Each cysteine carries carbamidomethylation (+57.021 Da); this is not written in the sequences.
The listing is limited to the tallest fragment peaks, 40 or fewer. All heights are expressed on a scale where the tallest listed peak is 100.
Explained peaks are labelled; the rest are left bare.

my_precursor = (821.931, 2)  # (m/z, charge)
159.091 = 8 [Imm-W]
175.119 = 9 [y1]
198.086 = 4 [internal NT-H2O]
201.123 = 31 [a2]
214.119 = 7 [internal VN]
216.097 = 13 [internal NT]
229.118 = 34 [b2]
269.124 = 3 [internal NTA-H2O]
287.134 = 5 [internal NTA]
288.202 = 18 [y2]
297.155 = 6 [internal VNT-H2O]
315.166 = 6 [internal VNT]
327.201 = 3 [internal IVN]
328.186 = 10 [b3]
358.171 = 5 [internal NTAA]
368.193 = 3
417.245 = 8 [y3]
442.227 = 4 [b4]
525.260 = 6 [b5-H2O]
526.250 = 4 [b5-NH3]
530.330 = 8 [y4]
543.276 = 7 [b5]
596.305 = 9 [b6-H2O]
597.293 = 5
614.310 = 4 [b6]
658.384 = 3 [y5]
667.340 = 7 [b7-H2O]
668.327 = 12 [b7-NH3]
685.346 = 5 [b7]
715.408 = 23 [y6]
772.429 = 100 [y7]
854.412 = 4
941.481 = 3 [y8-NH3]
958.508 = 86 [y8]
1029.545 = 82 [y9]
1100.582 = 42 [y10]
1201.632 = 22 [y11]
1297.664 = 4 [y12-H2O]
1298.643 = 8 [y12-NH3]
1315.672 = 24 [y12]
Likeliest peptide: DIVNTAAWGGQLELR [99%]
PTMs: none
Chemical formula: C72H115N21O23
Monoisotopic mass: 1641.8475 Da
Intensity explained: 98%
Stretches of unproven order: D1-I2

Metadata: In terms of species, the sample is from Homo sapiens. Fragmentation by HCD.